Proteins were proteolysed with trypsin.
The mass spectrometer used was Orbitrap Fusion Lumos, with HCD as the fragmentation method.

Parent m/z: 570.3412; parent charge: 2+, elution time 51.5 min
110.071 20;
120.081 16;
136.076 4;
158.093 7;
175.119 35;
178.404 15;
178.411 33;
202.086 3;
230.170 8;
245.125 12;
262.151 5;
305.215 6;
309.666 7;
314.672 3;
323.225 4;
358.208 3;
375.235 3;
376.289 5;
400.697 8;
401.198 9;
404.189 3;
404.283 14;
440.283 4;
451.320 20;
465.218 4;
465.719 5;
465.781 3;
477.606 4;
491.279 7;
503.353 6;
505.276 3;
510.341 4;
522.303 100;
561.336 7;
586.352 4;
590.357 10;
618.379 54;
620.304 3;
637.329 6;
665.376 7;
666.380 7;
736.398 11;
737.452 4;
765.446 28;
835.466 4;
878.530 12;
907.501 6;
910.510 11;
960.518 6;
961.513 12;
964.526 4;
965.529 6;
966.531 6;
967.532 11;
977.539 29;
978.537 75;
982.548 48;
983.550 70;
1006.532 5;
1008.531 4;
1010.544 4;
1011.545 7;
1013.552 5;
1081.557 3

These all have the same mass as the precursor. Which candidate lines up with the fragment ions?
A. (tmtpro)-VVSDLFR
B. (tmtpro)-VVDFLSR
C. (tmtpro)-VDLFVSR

B. Count the b and y ions that match: 5 for A, 11 for B and 5 for C.

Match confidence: 0.99
Peak annotations: 175.119 [y(1)+]; 262.151 [y(2)+]; 375.235 [y(3)+]; 522.303 [y(4)+]; 637.329 [y(5)+]; 736.398 [y(6)+]; 404.283 [b(1)+]; 503.353 [b(2)+]; 618.379 [b(3)+]; 765.446 [b(4)+]; 878.530 [b(5)+]; 158.093 [y(1)-NH3+]; 245.125 [y(2)-NH3+]; 358.208 [y(3)-NH3+]; 505.276 [y(4)-NH3+]; 620.304 [y(5)-NH3+]; 376.289 [a(1)+]; 737.452 [a(4)+]; 561.336 [precursor-H2O++]; 120.081 [imm(F)]; 305.215 [tag ion]